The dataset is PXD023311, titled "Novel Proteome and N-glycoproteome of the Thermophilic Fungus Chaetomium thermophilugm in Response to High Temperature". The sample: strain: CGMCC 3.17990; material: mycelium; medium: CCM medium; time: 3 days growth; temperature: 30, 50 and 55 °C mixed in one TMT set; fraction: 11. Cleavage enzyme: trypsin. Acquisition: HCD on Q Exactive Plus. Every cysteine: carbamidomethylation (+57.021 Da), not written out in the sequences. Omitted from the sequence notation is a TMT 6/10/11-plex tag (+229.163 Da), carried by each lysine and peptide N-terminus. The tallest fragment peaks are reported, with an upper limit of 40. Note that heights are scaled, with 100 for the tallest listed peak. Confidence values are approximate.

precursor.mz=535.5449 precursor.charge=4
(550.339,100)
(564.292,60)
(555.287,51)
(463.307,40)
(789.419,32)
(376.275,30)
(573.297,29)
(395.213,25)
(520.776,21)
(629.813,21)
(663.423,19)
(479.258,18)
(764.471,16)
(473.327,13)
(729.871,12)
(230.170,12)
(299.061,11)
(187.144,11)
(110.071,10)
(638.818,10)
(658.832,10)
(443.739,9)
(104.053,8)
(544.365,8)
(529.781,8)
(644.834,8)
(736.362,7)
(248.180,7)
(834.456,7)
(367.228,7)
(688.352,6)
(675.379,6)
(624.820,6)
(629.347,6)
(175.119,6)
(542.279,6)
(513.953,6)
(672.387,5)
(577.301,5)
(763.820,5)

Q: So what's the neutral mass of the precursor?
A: (m/z − 1.00728) × 4 = 2138.150 Da.

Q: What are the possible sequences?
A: HHGLDPATSMVTISSK
Conf.: confident
Other contenders: none

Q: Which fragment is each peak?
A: immonium M at 104.053; immonium H at 110.071; intact tag at 230.170; b1+ at 367.228; y1+ at 376.275; b5++ at 395.213; b6++ at 443.739; y2+ at 463.307; b7++ at 479.258; b8-H2O++ at 520.776; b8++ at 529.781; y3+ at 550.339; b9-H2O++ at 564.292; b9++ at 573.297; b10-H2O++ at 629.813; b10++ at 638.818; y4+ at 663.423; b11++ at 688.352; b12-H2O++ at 729.871; y5+ at 764.471; b5+ at 789.419

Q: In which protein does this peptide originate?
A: Kynureninase (BNA5, G0S6V5, Chaetomium thermophilum), residues 181 to 196.